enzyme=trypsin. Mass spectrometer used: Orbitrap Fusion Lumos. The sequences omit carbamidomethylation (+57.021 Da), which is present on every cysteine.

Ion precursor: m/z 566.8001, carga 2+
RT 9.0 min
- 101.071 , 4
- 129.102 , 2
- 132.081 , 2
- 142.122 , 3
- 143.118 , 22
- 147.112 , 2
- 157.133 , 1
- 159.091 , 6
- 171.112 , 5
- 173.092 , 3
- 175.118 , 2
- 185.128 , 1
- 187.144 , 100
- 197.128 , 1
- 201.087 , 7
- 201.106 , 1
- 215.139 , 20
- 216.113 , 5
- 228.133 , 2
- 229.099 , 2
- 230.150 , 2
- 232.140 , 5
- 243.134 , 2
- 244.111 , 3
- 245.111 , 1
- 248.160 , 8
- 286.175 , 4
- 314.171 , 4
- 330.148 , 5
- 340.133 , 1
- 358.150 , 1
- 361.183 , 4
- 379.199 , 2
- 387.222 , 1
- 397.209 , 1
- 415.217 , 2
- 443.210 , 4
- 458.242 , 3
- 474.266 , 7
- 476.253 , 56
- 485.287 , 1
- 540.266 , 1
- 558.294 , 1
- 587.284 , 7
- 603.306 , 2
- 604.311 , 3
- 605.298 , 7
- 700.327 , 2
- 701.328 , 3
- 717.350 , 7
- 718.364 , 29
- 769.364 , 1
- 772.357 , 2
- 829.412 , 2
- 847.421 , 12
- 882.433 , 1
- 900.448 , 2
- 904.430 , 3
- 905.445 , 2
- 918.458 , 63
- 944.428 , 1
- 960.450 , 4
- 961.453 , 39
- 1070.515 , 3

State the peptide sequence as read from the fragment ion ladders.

With a charge of 2+, the precursor at m/z 566.8001 amounts to 1131.586 Da as a neutral molecule.

In the y series, reading runs from the C-terminus and begins at water plus a proton (19.018):
y1 147.112: +128.094 = K
y2 248.160: +101.048 = T
y3 379.199: +131.039 = M
y4 476.253: +97.054 = P
y5 605.298: +129.045 = E
y7 847.421: +242.123 = a gap that could be E + L/I, or K + N
y8 918.458: +71.037 = A
Final y -> MH+: 214.13 = a gap that could be L/I + T

Reading from the N-terminal end, the b series starts at a proton (1.007):
b2 215.139: +214.132 = a gap that could be L/I + T
b3 286.175: +71.036 = A
b4 415.217: +129.042 = E

The complement of y 605.298 lies 113.09 from b 415.217: L/I

These steps get as far as [214.132]AELEPMTK, leaving the gaps open. Each L may be isoleucine.

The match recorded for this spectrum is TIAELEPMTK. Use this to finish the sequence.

TI weighs 214.132, for the gap of 214.132.
Total: 1131.585 Da calculated, 1131.586 Da from the precursor.

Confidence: firm, 99%
Labelled peaks:
a2 187.14
y8 918.46
y4 476.25
b2 215.14
y7 847.42
y2 248.16
y5 605.30
y5-H2O 587.28
int AE 201.09
int PMT 330.15
int AELE 443.21
b3 286.18
int IAE 314.17
y4-H2O 458.24
int AE-CO 173.09
int EL 243.13
y7-H2O 829.41
b4 415.22
y8-H2O 900.45
y1-H2O 129.10
int PM 229.10
y1 147.11
y2-H2O 230.15
y3 379.20
int IA 185.13
b2-H2O 197.13
int IA-CO 157.13
b4-H2O 397.21
int PM-CO 201.11
a4 387.22